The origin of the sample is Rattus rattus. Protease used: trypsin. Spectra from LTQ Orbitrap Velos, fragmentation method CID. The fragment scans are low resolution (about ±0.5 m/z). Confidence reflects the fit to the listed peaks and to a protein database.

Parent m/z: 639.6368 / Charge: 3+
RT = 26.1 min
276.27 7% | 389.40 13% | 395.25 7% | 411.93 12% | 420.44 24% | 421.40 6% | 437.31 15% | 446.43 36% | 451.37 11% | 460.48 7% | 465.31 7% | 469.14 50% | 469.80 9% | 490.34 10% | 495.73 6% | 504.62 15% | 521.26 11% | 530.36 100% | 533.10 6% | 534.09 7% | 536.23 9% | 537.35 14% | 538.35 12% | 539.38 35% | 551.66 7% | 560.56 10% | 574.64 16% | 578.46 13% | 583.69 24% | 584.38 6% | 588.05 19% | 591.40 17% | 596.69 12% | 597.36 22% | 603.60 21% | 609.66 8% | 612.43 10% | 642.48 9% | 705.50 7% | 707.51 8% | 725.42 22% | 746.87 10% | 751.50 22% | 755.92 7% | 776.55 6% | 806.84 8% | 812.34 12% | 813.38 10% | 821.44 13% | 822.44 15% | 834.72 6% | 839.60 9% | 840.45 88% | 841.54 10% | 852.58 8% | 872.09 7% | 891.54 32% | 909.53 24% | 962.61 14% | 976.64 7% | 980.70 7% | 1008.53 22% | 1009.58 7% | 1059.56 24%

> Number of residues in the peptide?
Number of residues: 15.

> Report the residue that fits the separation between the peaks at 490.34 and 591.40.
gap=101.06; residue=threonine (T); residue mass=101.05

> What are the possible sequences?
(itraq8)-DGTM(ox)DPAGTC(cam)TTLTR
Estimated probability: 0.99

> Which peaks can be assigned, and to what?
276.27: y2
389.40: y3
420.44: b1
421.40: b1 isotope
446.43: y8-18^2
490.34: y4
495.73: b7-18^2
530.36: y10-18^2
539.38: y10^2
578.46: b3
591.40: y5
705.50: b11-18^2
725.42: b4
751.50: y6
755.92: b12-18^2
821.44: b13^2
822.44: b5-18
840.45: b5
841.54: b5 isotope
852.58: y7
872.09: b14^2
909.53: y8
980.70: y9
1008.53: b7
1009.58: b7 isotope
1059.56: y10-18

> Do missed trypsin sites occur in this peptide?
No missed sites.

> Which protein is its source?
Sarcosine dehydrogenase, mitochondrial (Sardh, Q64380, Rattus norvegicus), residues 209 to 223.

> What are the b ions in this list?
b1, b3, b4, b5, b7, b13 and b14.

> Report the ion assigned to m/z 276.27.
mz=276.27; ion=y2; description=the last 2 residues (TR), charge 1+